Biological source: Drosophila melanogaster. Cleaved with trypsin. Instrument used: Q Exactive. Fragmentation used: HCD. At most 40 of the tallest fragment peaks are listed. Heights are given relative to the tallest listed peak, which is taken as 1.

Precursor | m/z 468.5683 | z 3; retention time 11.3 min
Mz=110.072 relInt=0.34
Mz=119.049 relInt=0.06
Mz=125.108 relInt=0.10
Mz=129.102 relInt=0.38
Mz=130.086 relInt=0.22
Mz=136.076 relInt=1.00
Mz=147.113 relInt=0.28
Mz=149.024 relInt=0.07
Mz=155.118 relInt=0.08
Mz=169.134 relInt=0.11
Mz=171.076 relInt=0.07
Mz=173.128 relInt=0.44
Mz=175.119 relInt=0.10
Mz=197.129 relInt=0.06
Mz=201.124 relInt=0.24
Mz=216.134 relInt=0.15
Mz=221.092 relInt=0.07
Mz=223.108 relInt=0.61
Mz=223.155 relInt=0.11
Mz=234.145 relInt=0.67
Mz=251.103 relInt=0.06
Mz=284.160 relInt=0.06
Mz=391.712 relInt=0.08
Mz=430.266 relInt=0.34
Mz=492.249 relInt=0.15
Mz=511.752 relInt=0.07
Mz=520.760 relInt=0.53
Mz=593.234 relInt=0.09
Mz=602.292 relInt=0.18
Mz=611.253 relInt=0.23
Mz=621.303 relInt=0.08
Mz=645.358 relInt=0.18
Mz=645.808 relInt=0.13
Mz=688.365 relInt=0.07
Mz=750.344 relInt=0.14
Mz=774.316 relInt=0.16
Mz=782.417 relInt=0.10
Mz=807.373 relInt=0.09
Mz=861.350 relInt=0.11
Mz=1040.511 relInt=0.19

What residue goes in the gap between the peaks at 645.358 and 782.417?
A gap of 137.059 fits histidine (H), residue mass 137.059.

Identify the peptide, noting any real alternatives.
{"LSYGGGSHSQPVSK": 0.99}

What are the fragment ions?
y1	147.113
y2	234.145
y4	430.266
y6	645.358
y7	782.417
y7++	391.712
y10++	492.249
y11	1040.511
y11++	520.760
y12++	602.292
y13++	645.808
b2	201.124
y1-H2O	129.102
y1-NH3	130.086
y2-H2O	216.134
y11-H2O++	511.752
a2	173.128
PV-CO internal	169.134
PV internal	197.129
YG internal	221.092
SY-CO internal	223.108
SY internal	251.103
PVS internal	284.160
immonium H	110.072
immonium Y	136.076

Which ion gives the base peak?
m/z 136.076 is identified as immonium Y, representing the immonium ion of tyrosine.

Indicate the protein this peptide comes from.
BcDNA.GH07269 (Dmel\CG31705, Q9VKG4), residues 76 to 89.

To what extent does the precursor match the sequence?
m/z calculated: 468.5686. Resulting error: -0.7 ppm.